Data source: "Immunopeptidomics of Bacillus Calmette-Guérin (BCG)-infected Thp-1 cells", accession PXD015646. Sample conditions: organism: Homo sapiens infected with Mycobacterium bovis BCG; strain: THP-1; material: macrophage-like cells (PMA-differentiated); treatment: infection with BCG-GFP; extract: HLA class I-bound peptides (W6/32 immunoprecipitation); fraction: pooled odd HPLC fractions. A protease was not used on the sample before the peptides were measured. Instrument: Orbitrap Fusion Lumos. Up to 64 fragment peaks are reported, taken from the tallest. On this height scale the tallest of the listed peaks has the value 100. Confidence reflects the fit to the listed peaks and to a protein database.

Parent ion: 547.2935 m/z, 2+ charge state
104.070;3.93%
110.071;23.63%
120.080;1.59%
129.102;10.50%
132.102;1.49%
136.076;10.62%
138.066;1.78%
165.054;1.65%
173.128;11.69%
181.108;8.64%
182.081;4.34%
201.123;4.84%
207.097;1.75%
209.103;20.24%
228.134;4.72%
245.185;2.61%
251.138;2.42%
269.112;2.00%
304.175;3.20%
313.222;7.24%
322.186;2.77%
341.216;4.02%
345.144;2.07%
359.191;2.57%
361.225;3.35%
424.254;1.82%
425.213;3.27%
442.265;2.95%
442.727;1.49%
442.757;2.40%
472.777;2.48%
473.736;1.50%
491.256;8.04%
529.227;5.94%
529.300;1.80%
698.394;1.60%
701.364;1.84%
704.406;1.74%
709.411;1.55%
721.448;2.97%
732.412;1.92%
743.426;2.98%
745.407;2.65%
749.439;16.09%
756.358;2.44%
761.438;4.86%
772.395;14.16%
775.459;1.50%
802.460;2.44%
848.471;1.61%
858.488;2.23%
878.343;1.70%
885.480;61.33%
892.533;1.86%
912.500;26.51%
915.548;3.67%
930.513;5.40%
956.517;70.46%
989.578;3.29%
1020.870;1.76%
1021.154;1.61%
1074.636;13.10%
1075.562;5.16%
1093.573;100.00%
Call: HAIARSLYY
Posterior probability: 99%
Modified residues: none
Calculated monoisotopic mass: 1092.5716 Da
Mass error: +0.7 ppm
Intensity explained: 73%
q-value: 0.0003
Observed mass: 1092.572 Da
Matched peaks: immonium H 110.071, immonium Y 136.076, internal SL-CO 173.128, a2 181.108, y1 182.081, internal SL 201.123, b2 209.103, b3-H2O 304.175, b3 322.186, y2 345.144, y5 701.364, a7 721.448, b7-NH3 732.412, b7 749.439, y6 772.395, y7 885.480, b8 912.500, y8 956.517, parent 1093.573